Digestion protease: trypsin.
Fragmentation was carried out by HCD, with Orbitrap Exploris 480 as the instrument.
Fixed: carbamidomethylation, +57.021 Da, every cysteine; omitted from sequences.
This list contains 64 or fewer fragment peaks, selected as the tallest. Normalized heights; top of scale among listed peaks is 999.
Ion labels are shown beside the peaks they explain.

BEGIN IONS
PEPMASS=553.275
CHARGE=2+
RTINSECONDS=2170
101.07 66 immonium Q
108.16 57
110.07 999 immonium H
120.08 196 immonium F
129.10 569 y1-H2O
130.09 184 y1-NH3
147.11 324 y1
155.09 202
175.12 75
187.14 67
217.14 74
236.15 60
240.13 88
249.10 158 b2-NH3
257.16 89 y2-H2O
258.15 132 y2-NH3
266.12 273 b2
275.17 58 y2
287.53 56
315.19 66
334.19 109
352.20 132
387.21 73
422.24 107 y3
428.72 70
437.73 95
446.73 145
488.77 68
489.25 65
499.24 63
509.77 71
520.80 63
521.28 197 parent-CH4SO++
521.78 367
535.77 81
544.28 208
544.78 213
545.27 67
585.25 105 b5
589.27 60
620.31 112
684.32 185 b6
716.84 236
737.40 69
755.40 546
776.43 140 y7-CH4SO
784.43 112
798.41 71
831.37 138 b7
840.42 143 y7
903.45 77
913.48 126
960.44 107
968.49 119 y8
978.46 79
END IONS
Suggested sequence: HQTAM[+15.9949]VFQK
P(correct): 99%
Formula: C48H76N14O14S
Calculated monoisotopic mass: 1104.5386 Da
Explained intensity: 50%
Bonds covered: 6 of 8
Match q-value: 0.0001
Precursor neutral mass: 1104.535 Da
Residues the ladder does not order: T3-M5